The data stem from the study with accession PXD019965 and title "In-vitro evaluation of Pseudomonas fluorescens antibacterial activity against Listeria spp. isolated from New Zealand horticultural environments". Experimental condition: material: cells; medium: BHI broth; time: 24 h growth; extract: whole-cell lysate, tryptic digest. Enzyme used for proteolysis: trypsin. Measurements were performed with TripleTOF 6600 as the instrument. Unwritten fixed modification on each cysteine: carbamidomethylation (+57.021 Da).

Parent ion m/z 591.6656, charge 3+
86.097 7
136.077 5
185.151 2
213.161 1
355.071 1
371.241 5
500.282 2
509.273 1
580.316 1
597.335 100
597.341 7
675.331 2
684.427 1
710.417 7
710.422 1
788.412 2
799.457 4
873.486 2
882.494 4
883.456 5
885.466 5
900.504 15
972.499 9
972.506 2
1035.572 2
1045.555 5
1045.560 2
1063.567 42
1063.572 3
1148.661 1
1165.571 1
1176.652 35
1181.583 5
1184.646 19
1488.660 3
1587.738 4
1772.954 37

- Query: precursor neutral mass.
  M = (m/z − 1.00728) × 3 = 1771.975 Da.

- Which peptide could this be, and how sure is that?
  KLVETLDTYIPEPVR
Estimated confidence: almost certain, 99%

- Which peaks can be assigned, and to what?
  immonium L/I 86.097
immonium Y 136.077
internal LV 213.161
y3 371.241
y4 500.282
y5 597.335
b6 684.427
y6 710.417
b7 799.457
y7 873.486
b8-H2O 882.494
b8 900.504
a9 1035.572
b9-H2O 1045.555
b9 1063.567
a10 1148.661
b10 1176.652

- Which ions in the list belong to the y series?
  y3, y4, y5, y6 and y7.

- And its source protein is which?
  Elongation factor Tu (BK671_25020, A0A423L147), residues 176 to 190.